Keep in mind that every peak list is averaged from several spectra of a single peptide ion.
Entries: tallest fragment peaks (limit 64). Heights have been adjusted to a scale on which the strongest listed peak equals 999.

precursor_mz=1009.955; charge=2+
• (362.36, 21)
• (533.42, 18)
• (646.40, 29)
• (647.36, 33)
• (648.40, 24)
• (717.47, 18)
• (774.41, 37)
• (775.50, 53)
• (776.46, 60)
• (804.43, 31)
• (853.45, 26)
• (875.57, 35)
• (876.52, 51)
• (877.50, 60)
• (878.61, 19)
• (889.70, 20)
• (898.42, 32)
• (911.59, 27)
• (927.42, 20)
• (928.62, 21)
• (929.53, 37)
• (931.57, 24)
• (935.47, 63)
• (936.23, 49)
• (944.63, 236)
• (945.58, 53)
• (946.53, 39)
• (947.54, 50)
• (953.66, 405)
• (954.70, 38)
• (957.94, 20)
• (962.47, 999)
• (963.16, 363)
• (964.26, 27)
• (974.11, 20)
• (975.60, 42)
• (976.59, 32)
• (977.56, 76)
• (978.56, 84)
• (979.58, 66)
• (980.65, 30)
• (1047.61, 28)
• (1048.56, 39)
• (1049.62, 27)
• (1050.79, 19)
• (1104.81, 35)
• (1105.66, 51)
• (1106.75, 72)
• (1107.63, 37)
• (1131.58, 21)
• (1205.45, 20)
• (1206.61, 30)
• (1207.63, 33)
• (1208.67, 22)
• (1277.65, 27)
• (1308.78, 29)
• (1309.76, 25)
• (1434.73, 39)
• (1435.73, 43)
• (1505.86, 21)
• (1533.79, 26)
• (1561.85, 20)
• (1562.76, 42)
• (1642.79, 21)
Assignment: GASTT(ph)AGSTTGATTGANAVQSK
Certainty: 0.25
Other candidates: GASTTAGS(ph)TTGATTGANAVQSK 0.20; GASTTAGST(ph)TGATTGANAVQSK 0.20; GAST(ph)TAGSTTGATTGANAVQSK 0.15
Fragment ions under the best match:
- y3, 362.36
- y6, 646.40
- y7, 717.47
- y8, 774.41
- y19-H3PO4++, 853.45
- y9, 875.57
- y11, 1047.61

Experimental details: Material from Plasmodium falciparum was analysed. Fragmentation used: CID. Low-resolution MS/MS; allow 0.5 m/z on fragment masses.